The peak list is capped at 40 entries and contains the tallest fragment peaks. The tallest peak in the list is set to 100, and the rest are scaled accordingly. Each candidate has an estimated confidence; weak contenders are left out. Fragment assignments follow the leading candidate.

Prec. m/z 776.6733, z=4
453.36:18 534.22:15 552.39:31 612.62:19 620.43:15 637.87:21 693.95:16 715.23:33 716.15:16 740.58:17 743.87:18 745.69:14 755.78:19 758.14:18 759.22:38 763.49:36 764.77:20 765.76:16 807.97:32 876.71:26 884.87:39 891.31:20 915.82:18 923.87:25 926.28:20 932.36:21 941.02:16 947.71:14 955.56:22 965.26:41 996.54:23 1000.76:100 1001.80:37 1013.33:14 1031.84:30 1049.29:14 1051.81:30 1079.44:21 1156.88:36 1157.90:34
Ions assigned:
612.62 b(11)^2
637.87 y(12)^2
693.95 b(12)^2
758.14 b(14)^2
763.49 y(7)
876.71 y(8)
915.82 b(17)^2
941.02 y(18)^2
947.71 y(9)
965.26 b(18)^2
1079.44 b(20)^2
ID: IIKENIQAALEYGAVDTVIDAIDTIVTSK
Match probability: 0.90
Chemical formula: C138H231N33O47
Calculated monoisotopic mass: 3102.6700 Da
From protein: Ribitol-5-phosphate cytidylyltransferase 1 (tarI1, Q99WW8)
Location: 121-149
Organism: Staphylococcus aureus
Order not fixed by the main ion series: I1-E11, G13-A14, V15-T17, I19-D20, D23-K29

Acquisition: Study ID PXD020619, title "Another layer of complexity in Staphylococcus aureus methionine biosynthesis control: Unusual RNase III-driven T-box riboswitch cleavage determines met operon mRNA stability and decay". The sample material stems from Staphylococcus aureus subsp. aureus str. Newman. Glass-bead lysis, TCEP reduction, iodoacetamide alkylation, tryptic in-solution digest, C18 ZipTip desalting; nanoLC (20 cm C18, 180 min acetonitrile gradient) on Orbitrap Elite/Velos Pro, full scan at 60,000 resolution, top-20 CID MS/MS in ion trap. Experimental condition: strain: Newman; material: cells; medium: chemically defined medium without methionine; treatment: methionine addition after methionine deprivation; dose: 10 mM methionine; time: 240 min after methionine addition; method: Orbitrap Elite, label-free. The peptides come from proteins digested with trypsin. Tandem mass spectra were obtained by CID. Fragment tolerance: 0.5 m/z.